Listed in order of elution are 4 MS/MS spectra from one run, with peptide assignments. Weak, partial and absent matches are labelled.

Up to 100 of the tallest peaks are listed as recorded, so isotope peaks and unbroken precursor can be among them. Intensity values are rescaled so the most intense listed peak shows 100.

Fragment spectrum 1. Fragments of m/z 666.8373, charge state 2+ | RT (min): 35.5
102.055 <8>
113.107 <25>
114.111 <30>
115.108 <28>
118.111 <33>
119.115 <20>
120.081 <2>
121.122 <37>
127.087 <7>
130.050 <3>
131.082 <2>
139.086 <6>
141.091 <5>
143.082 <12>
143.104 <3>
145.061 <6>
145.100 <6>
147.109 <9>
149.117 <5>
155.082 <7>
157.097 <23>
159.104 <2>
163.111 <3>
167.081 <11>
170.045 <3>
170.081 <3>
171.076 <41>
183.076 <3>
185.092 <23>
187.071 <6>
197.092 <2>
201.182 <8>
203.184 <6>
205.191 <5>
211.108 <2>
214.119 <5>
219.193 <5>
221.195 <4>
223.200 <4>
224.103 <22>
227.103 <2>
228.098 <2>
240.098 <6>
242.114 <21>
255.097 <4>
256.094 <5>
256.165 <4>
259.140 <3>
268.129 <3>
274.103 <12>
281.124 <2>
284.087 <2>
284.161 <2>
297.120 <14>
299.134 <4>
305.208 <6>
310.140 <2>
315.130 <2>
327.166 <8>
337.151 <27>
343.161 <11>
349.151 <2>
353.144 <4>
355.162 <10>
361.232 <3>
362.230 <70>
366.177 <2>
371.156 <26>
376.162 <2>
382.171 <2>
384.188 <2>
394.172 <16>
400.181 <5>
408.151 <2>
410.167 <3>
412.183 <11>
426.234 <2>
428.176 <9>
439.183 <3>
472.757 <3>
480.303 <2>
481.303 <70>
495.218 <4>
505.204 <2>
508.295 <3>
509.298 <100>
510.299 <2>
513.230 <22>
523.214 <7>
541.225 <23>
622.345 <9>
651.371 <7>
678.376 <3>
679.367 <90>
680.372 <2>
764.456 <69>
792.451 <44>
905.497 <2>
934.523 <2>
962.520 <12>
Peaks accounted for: -
Call: unidentified

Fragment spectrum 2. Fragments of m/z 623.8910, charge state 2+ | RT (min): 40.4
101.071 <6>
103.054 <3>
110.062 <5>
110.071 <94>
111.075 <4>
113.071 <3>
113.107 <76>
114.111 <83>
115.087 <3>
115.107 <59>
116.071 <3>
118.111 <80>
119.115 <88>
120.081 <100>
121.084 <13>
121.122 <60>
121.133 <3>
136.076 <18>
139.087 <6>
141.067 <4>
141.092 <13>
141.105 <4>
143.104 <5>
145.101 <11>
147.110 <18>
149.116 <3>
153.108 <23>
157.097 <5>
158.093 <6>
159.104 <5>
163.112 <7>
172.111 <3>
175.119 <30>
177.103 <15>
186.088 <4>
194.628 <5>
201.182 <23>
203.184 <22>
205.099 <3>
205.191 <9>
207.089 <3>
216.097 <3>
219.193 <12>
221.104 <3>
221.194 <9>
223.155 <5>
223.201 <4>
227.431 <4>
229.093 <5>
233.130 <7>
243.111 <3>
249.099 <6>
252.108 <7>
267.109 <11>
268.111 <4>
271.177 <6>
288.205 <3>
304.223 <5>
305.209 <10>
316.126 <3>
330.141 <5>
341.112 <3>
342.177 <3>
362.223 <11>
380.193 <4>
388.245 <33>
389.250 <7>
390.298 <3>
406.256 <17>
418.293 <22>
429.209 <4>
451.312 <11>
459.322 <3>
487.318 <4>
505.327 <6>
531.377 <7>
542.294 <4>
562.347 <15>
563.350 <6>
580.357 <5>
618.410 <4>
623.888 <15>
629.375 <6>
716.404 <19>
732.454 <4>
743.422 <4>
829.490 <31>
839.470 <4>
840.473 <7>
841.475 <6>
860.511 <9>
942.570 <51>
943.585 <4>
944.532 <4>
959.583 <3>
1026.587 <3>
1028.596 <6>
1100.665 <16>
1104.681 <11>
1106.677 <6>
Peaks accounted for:
- immonium Q, 101.071
- reporter, 113.107
- reporter, 114.111
- reporter, 115.107
- reporter, 118.111
- reporter, 119.115
- reporter, 121.122
- y1-NH3, 158.093
- y1, 175.119
- internal-GGQ, 243.111
- y2-NH3, 271.177
- y2, 288.205
- intact tag, 305.209
- internal-SGGQ, 330.141
- internal-GGQV, 342.177
- a1, 390.298
- b1, 418.293
- b2, 531.377
- b3, 618.410
- precursor++, 623.888
- y6, 629.375
- y7, 716.404
- b5, 732.454
- y8, 829.490
- b6, 860.511
- b7-NH3, 942.570
- b7, 959.583
Call: [iTRAQ8plex]-LLSGGQVIR
Chance of being right: 90%

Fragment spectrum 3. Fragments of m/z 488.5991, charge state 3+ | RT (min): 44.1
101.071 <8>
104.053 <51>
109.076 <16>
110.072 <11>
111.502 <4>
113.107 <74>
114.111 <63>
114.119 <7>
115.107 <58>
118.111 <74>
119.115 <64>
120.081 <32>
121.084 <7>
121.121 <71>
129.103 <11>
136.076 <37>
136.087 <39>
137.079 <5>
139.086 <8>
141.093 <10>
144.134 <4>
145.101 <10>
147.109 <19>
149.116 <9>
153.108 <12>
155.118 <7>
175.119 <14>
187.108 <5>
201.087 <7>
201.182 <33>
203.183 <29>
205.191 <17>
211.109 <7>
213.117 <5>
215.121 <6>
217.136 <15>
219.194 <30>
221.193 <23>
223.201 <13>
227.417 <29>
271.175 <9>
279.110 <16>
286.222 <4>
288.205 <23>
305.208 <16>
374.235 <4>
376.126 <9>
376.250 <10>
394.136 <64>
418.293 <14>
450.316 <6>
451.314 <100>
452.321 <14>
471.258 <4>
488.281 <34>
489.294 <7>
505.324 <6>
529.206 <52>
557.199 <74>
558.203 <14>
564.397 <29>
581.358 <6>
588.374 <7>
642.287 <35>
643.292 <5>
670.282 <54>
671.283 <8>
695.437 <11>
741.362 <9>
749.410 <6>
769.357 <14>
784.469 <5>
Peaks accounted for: -
Call: unidentified

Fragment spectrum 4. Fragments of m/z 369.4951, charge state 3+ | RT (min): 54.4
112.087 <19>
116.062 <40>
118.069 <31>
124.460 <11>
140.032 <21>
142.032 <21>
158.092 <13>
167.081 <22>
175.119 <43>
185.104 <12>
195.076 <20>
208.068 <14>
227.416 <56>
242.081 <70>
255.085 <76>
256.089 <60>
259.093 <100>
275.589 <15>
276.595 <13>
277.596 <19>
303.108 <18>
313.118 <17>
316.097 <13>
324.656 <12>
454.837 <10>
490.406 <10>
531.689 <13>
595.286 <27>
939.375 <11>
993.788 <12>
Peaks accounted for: -
Call: unassigned

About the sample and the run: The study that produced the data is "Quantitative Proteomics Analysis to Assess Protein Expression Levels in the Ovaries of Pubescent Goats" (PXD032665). The sample material stems from Capra hircus. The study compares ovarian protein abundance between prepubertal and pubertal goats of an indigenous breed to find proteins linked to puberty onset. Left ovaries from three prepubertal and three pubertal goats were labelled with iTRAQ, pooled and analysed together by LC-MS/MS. Conditions of this sample: strain: Anhui white goat; material: ovary; itraq mix: prepubertal and pubertal ovaries. enzyme=trypsin. The mass spectrometer used for acquisition was Q Exactive HF.